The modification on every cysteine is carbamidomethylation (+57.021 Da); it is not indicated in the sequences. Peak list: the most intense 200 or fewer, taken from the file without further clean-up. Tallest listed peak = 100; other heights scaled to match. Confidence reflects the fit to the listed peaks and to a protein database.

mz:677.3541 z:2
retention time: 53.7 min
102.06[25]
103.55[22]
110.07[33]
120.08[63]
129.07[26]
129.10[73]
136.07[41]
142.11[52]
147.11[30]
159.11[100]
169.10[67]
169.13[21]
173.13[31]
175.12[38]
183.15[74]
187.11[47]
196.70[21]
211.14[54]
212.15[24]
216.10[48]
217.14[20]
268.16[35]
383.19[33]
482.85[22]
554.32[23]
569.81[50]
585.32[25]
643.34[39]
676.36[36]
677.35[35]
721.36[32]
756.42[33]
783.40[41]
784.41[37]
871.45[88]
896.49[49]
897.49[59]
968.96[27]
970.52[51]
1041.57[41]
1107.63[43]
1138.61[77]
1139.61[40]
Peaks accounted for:
- 175.12: y1
- 643.34: y5
- 756.42: y6
- 871.45: y7
- 970.52: y8
- 1041.57: y9
- 1138.61: y10
- 569.81: y10^2
- 216.10: b2
- 268.16: PAV internal
- 383.19: PAVD internal
- 102.06: imm(E)
- 1139.61: y10 isotope
Best candidate: TNPAVDLEELPR
Certainty: firm, 99%
PTMs: none
Formula: C58H96N16O21
Monoisotopic mass: 1352.6936 Da
Matched intensity: 33%
Protein: Metallo-beta-lactamase domain-containing protein (ASPBRDRAFT_121836, A0A1L9UQM5)
Observed mass: 1352.694 Da
Residues the ladder does not order: T1-N2, E8-P11

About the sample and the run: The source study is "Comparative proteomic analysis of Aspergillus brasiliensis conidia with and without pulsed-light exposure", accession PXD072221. Biological source: Aspergillus brasiliensis CBS 101740. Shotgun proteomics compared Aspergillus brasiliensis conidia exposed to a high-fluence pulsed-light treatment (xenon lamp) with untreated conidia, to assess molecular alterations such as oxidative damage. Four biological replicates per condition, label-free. The digest was prepared with trypsin. The experiment used Q Exactive HF as its mass spectrometer.